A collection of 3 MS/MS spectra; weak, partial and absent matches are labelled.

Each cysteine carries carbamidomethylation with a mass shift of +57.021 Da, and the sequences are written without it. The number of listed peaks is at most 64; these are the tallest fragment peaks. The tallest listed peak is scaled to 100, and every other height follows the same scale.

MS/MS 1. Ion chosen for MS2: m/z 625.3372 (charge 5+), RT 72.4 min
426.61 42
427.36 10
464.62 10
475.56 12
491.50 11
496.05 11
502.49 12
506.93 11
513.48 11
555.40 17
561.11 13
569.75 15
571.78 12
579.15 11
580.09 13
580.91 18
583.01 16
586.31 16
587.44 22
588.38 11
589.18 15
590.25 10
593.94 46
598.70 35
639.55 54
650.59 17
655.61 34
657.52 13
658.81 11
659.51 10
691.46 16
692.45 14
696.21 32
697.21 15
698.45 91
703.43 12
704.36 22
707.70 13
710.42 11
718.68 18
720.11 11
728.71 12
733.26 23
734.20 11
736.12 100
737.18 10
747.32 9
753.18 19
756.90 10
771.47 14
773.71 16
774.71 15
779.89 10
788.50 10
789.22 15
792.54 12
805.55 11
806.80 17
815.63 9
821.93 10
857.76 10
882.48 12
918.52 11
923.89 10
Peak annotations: no assignments
Leading candidate: no confident match

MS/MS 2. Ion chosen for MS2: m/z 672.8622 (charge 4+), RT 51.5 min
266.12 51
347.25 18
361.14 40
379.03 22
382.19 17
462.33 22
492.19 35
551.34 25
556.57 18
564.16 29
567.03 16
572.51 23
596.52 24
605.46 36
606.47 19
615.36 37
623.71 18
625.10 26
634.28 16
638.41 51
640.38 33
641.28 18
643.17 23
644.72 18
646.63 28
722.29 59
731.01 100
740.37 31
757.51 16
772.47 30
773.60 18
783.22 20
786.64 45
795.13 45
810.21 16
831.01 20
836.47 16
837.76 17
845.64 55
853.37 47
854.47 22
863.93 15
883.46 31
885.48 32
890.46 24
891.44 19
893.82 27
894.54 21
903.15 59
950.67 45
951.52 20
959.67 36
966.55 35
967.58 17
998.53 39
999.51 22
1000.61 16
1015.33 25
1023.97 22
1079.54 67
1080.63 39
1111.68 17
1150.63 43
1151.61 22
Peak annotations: no assignments
Leading candidate: no confident match

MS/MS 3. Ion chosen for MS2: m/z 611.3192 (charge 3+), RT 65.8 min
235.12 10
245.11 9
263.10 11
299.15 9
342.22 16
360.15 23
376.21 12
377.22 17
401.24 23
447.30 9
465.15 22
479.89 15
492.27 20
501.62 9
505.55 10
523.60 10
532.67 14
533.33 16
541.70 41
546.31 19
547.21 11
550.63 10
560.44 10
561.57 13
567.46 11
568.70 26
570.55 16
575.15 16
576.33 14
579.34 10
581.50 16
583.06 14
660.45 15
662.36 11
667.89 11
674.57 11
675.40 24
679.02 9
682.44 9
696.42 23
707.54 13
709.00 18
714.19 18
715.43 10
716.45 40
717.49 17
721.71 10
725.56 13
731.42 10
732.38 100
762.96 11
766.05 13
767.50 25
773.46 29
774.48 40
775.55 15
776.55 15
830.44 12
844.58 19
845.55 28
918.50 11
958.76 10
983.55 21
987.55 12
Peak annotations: no assignments
Leading candidate: no confident match

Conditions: The protease here was trypsin. Fragment masses are of low resolution, good to about 0.5 m/z.